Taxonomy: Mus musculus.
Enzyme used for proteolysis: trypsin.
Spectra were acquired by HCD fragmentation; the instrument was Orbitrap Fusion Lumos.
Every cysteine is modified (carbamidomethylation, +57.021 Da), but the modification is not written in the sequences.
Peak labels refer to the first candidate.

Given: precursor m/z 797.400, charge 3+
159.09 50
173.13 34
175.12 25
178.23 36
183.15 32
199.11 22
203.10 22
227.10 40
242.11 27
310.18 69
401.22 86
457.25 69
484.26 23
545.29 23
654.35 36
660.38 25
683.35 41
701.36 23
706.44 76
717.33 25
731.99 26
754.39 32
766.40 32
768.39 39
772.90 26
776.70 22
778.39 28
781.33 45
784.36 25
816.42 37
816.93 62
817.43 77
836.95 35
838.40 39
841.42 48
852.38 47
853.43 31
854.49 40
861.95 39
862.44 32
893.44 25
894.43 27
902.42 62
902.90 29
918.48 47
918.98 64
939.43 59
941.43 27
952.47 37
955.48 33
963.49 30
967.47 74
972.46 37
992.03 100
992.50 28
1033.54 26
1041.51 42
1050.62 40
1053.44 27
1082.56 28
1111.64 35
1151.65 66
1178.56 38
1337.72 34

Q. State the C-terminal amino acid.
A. Arginine [R].

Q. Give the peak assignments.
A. y(1) = 175.12, y(3) = 401.22, y(6) = 781.33, y(7) = 852.38, y(9) = 1053.44, y(16)^2 = 967.47, b(3) = 310.18, b(4) = 457.25, b(7) = 854.49, b(9) = 1050.62, b(10) = 1151.65, y(4)-H3PO4 = 484.26, y(6)-H3PO4 = 683.35, y(7)-H3PO4 = 754.39, y(8)-H3PO4 = 841.42, y(9)-H3PO4 = 955.48, y(15)-H3PO4^2 = 861.95, y(15)-NH3^2 = 902.42, y(16)-H3PO4^2 = 918.48, y(17)-H3PO4^2 = 992.03, b(11)-H2O^2 = 660.38, PE-CO internal = 199.11, PE internal = 227.10, imm(W) = 159.09, y(16)-H3PO4^2 isotope = 918.98

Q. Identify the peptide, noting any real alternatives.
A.
1. [Gln->pyro-Glu]-QVVFLQRPVTWNSAAQT[Phospho]PER, 99%

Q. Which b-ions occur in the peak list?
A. b3, b4, b7, b9 and b10.

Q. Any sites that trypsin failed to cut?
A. None were missed.

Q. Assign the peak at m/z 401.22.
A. That peak, m/z 401.22, is y(3): the last 3 residues (PER), charge 1+.

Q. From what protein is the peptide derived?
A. Raftlin-2 (Rftn2, Q8CHX7), residues 392 to 411.